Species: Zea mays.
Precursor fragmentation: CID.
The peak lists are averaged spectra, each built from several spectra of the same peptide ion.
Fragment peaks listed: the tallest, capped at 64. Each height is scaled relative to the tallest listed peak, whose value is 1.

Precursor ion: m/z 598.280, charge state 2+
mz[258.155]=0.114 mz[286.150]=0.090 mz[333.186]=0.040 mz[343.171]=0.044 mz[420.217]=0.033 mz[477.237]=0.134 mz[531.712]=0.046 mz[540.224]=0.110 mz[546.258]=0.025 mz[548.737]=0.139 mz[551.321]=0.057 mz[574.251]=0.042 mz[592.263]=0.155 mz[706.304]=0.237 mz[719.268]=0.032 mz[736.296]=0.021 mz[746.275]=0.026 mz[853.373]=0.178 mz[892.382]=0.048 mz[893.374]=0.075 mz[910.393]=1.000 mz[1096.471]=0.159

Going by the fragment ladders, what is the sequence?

The neutral mass calculated from the precursor m/z 598.280 and charge 2+ is 1194.545 Da.

Here is the y series, read from the C-terminus and starting from water plus a proton (19.018):
y2 333.186: +314.168 = possibly K + W
y3 420.217: +87.031 = S
y4 477.237: +57.020 = G
y5 592.263: +115.026 = tentatively D
y6 706.304: +114.041 = N
y7 853.373: +147.069 = F
y8 910.393: +57.020 = G
y9 1096.471: +186.078 = W
Mass difference, last y ion to MH+: 99.08 = V

Reading from the N-terminal end, the b series starts at a proton (1.007):
b2 286.150: +285.143 = possibly E + R, or V + W
b3 343.171: +57.021 = G

What the steps support is VWGFN<gap 115.026>GS<gap 314.168>; they leave the rest open.

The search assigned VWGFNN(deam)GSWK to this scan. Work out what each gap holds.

- N(deam): calculated 115.027, observed 115.026
- WK: calculated 314.174, observed 314.168
The peptide's calculated mass is 1194.546 Da.

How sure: 0.98
Fragment ions:
a(2)	258.155
b(2)	286.150
y(2)	333.186
b(3)	343.171
y(3)	420.217
y(4)	477.237
y(9)-NH3^2+	540.224
y(9)^2+	548.737
y(5)-H2O	574.251
y(5)	592.263
y(6)	706.304
y(7)	853.373
y(8)-H2O	892.382
y(8)	910.393
y(9)	1096.471